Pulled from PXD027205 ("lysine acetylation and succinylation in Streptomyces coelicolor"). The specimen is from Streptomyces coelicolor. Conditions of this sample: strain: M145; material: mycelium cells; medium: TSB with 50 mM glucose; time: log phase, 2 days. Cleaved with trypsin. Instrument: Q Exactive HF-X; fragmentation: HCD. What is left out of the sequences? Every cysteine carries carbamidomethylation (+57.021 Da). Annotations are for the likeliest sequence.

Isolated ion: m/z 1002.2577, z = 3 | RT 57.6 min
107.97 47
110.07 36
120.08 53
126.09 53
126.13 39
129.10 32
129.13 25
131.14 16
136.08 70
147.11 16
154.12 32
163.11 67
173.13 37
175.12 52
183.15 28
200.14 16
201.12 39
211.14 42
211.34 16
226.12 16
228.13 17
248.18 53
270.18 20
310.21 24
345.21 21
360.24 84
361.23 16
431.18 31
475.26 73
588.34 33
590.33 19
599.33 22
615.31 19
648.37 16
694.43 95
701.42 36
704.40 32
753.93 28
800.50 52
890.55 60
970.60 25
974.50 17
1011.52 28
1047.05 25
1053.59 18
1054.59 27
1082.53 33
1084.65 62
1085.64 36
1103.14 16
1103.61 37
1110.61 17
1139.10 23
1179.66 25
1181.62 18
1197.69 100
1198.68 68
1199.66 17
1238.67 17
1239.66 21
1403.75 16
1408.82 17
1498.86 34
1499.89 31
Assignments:
ion	m/z
imm(Y)	136.08
y1	175.12
int(PVI)	310.21
y3	360.24
b11-H2O++	590.33
b11++	599.33
b6	694.43
b13++	704.40
b14++	753.93
b8	890.55
y8	970.60
y9	1084.65
b20++	1103.61
b10	1110.61
b11-H2O	1179.66
Putative peptide: RPVIIDPVYGSPLVTSLINK[Carbamyl]VLLNGKR 35%
Precursor neutral mass: 3003.751 Da